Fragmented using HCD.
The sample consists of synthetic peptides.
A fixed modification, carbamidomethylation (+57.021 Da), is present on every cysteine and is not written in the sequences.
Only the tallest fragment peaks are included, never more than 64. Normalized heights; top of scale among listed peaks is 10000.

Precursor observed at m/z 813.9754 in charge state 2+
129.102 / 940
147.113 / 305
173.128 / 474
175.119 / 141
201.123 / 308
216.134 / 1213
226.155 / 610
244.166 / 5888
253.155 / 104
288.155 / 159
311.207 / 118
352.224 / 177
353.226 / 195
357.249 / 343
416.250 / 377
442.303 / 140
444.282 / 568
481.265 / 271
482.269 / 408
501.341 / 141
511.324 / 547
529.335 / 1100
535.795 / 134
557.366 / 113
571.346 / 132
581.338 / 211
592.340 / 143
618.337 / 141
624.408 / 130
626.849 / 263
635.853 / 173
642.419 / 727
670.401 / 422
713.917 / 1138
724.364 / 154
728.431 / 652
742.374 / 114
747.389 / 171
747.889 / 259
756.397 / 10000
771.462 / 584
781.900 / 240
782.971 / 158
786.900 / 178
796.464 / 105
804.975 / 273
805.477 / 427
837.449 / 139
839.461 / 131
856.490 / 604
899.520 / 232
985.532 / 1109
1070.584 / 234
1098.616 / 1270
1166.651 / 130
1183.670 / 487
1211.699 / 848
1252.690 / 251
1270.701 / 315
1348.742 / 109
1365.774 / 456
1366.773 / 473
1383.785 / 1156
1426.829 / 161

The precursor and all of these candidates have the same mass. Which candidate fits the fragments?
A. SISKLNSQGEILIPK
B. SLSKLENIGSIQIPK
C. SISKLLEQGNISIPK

SISKLLEQGNISIPK, choice C. How many b and y ions does each candidate match? 15 for A, 15 for B and 27 for C.

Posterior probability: 99%
Marked peaks:
m/z 129.102: y1-H2O
m/z 147.113: y1
m/z 173.128: a2
m/z 201.123: b2
m/z 216.134: internal SK
m/z 226.155: y2-H2O
m/z 244.166: y2
m/z 288.155: b3
m/z 357.249: y3
m/z 416.250: b4
m/z 442.303: internal ISKL
m/z 444.282: y4
m/z 501.341: a5
m/z 511.324: b5-H2O
m/z 529.335: b5
m/z 535.795: b10(2+)
m/z 557.366: y5
m/z 592.340: b11(2+)
m/z 624.408: b6-H2O
m/z 626.849: b12-H2O(2+)
m/z 635.853: b12(2+)
m/z 642.419: b6
m/z 670.401: y12(2+)
m/z 713.917: y13(2+)
m/z 728.431: y7
m/z 771.462: b7
m/z 804.975: precursor-H2O(2+)
m/z 805.477: precursor-H2O(2+) iso1
m/z 839.461: y8-NH3
m/z 856.490: y8
m/z 899.520: b8
m/z 985.532: y9
m/z 1070.584: b10
m/z 1098.616: y10
m/z 1166.651: b11-NH3
m/z 1183.670: b11
m/z 1211.699: y11
m/z 1252.690: b12-H2O
m/z 1270.701: b12
m/z 1365.774: b13-H2O
m/z 1366.773: b13-H2O iso1
m/z 1383.785: b13
m/z 1426.829: y13